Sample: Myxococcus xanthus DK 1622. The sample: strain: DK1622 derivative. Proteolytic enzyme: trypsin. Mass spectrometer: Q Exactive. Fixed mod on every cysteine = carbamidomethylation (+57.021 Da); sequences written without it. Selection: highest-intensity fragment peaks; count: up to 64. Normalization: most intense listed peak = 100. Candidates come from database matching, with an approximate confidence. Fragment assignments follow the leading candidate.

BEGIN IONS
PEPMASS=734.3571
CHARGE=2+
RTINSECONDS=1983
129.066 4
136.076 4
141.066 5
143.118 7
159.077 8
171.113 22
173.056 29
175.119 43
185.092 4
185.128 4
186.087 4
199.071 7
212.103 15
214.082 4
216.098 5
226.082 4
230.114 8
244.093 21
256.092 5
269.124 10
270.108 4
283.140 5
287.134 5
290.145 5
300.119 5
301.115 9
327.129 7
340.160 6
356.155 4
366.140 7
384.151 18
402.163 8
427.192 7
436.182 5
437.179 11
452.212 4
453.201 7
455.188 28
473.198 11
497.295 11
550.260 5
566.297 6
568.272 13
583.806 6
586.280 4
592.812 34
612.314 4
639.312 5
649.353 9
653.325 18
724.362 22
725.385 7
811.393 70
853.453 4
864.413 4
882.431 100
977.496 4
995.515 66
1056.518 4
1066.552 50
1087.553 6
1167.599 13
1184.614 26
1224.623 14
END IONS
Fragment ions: 175.119 y1; 290.145 y2; 566.297 y4; 653.325 y5; 724.362 y6; 811.393 y7; 882.431 y8; 995.515 y9; 1066.552 y10; 1167.599 y11; 1224.623 y12; 173.056 b2; 244.093 b3; 301.115 b4; 402.163 b5; 473.198 b6; 586.280 b7; 436.182 y3-NH3; 864.413 y8-H2O; 977.496 y9-H2O; 226.082 b3-H2O; 384.151 b5-H2O; 455.188 b6-H2O; 568.272 b7-H2O; 639.312 b8-H2O; 216.098 a3; 129.066 int. GA; 141.066 int. GT-H2O; 159.077 int. GT; 185.128 int. AL; 186.087 int. GAG; 212.103 int. AGT-H2O; 230.114 int. AGT; 287.134 int. GAGT; 136.076 Y immonium
Leading candidate: DGAGTALASASLYDR (99%)
PTMs: none
Formula: C61H98N18O24
Mass error: -0.3 ppm
Matched intensity: 72%
Cleavages seen: 12 of 14
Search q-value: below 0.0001
Source protein: Kelch motif/HYR domain protein (MXAN_6245, Q1CYZ9)
Location: 643-657